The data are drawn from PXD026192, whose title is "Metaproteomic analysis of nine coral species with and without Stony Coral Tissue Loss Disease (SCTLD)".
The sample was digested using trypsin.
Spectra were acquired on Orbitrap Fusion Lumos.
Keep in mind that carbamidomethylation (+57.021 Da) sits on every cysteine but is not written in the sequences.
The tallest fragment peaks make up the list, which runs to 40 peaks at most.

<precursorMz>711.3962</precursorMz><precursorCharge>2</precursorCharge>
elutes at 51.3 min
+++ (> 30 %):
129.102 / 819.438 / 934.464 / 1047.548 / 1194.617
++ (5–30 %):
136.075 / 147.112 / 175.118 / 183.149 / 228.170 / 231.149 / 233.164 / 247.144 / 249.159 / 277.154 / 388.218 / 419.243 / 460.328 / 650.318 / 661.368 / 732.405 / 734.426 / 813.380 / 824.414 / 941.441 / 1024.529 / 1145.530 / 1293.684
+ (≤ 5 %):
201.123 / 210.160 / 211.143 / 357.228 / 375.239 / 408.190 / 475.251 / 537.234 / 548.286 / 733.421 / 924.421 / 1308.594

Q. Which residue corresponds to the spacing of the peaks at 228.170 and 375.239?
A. The observed gap, 147.069, agrees with the residue mass of phenylalanine (F), 147.068.

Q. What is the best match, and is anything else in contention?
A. KVFIDSAIEMLR
Match confidence: secure

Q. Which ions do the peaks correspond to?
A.
* 175.118 = y1
* 419.243 = y3
* 548.286 = y4
* 661.368 = y5
* 732.405 = y6
* 819.438 = y7
* 934.464 = y8
* 1047.548 = y9
* 1194.617 = y10
* 1293.684 = y11
* 228.170 = b2
* 375.239 = b3
* 210.160 = b2-H2O
* 211.143 = b2-NH3
* 357.228 = b3-H2O
* 247.144 = int. VF
* 475.251 = int. VFID

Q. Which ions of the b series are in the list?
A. b2 and b3.

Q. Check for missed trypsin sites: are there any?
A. The count is 1, after K1.